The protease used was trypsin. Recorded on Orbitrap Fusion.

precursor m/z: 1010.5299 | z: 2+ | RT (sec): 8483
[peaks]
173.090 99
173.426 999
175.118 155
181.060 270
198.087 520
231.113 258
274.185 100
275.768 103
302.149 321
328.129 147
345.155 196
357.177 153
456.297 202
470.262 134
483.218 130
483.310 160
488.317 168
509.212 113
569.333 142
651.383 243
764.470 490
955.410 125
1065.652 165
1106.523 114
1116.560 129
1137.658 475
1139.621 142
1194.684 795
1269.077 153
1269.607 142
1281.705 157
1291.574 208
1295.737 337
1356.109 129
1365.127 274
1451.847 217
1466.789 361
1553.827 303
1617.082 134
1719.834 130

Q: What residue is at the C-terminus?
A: Residue: arginine (R).

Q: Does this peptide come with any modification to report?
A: No modification to report.

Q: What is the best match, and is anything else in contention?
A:
- FTAFSGNTGPYILYTIVR, 99%

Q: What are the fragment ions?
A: {"int TA": 173.090, "y1": 175.118, "b2-H2O": 231.113, "y2": 274.185, "b3-H2O": 302.149, "y4": 488.317, "y9++": 569.333, "y5": 651.383, "y6": 764.470, "y9": 1137.658, "y10": 1194.684, "y11": 1295.737, "y13": 1466.789, "y14": 1553.827}

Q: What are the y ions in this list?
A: y1, y2, y4, y5, y6, y9, y10, y11, y13 and y14.

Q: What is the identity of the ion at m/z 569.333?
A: m/z 569.333 is assigned as y9++, that is, the last 9 residues (PYILYTIVR), charge 2+.

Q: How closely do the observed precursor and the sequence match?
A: theoretical_mz=1010.5306; error=-0.7 ppm.